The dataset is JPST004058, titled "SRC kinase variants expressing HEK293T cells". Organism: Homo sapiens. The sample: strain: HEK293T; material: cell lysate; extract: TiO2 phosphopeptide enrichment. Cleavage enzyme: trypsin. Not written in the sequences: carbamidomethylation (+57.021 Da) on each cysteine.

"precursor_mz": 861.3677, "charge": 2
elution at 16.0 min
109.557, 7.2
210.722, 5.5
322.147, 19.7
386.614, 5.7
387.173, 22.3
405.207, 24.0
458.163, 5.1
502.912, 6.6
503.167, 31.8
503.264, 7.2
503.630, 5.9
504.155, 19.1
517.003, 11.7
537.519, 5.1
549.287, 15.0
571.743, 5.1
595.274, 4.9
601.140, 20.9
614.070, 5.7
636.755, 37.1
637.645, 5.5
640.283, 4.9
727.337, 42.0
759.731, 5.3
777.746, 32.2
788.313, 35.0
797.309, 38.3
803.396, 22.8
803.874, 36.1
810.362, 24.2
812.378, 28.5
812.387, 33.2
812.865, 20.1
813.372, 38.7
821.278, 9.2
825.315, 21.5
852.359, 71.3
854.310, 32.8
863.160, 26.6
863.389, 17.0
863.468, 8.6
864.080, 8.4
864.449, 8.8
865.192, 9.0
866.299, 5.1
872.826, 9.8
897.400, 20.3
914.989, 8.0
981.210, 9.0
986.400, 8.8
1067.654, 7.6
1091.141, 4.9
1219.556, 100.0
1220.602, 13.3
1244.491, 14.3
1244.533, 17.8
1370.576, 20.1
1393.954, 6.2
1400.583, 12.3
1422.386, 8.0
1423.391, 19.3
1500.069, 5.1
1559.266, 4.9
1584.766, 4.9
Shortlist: no peptide assigned
Observed mass: 1720.721 Da